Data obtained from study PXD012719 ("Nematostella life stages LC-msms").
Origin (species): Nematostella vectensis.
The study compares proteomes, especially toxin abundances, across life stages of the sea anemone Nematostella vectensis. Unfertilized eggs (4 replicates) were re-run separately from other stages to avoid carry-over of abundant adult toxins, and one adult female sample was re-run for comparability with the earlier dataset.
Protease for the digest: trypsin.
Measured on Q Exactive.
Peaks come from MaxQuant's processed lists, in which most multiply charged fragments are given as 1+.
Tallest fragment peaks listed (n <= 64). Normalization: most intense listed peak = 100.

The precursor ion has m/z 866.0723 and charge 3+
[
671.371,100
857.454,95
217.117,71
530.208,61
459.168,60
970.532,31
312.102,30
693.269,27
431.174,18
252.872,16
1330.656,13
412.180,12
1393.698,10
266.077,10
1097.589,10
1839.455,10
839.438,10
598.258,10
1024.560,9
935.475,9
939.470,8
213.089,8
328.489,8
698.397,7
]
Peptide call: C[+39.9949]APFAYAVNGMTC[+57.0215]SLIWPAQDIK
How sure: possible, 40%
Observed mass: 2595.195 Da
Ion assignments: y6 671.371; y7 857.454; y8 970.532; b3 312.102; b4 459.168; b5 530.208; b6 693.269; y7-H2O 839.438; a4 431.174; int. PAQD 412.180